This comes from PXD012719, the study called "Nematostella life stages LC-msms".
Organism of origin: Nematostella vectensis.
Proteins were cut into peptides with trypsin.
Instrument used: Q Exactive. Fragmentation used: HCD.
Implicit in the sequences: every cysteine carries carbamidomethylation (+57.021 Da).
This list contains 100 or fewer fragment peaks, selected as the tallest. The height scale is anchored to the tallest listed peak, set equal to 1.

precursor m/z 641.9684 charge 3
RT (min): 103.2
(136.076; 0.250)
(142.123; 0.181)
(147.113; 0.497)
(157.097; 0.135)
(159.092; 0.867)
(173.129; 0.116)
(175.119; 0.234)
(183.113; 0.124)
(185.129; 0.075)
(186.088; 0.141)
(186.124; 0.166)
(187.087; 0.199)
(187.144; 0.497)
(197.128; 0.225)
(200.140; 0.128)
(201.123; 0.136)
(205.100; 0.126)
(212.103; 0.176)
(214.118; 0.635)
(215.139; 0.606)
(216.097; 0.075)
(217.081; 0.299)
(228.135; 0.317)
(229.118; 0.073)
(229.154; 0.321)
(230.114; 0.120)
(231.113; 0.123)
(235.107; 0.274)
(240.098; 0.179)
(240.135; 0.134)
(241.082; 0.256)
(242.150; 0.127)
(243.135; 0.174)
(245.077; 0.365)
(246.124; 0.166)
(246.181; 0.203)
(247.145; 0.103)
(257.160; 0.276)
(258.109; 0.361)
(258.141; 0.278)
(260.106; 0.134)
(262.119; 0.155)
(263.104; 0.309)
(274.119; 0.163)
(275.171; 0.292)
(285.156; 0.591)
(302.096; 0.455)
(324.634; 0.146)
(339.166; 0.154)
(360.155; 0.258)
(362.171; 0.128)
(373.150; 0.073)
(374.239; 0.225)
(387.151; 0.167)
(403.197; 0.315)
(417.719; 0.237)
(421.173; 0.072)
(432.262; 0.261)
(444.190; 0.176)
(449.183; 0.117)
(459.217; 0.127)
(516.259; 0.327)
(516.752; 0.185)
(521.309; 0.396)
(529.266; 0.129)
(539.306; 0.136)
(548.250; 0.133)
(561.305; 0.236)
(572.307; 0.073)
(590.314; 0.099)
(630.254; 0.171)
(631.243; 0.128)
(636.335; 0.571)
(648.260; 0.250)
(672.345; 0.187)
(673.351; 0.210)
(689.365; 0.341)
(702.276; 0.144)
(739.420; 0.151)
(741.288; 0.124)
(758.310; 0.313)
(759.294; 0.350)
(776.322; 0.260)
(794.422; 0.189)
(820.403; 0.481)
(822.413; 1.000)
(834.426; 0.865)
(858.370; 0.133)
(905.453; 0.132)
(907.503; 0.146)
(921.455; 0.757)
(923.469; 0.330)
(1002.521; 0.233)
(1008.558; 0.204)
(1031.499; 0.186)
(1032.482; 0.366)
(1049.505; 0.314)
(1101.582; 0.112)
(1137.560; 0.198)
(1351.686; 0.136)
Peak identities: 147.113 y_1, 159.092 imm. W, 228.135 int(AGV), 229.154 y_2-17, 230.114 a_2, 240.098 b_2-18, 241.082 b_2-17, 246.181 y_2, 258.109 b_2, 285.156 int(GVQ), 387.151 b_3, 432.262 y_3, 444.190 int(QEW), 516.259 y_8-18^2, 561.305 y_4, 630.254 b_5-18, 631.243 b_5-17, 648.260 b_5, 689.365 y_5, 702.276 b_6-17, 758.310 b_7-18, 759.294 b_7-17, 776.322 b_7, 820.403 y_6, 858.370 b_8-17, 921.455 y_7, 1031.499 y_8-18, 1032.482 y_8-17, 1049.505 y_8
Putative IDs: {"QEEFNAGVQTMQEWVK": "near certain"}
Chemical formula: C84H126N22O28S
Theoretical neutral mass: 1922.8833 Da
Error: +0.1 ppm
Share of listed intensity explained: 36%
Bond coverage: 12 of 15
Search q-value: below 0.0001
Protein's organism: Nematostella vectensis
Measured neutral mass: 1922.883 Da
Order taken from the database: Q1-E2, F4-N5, A6-G7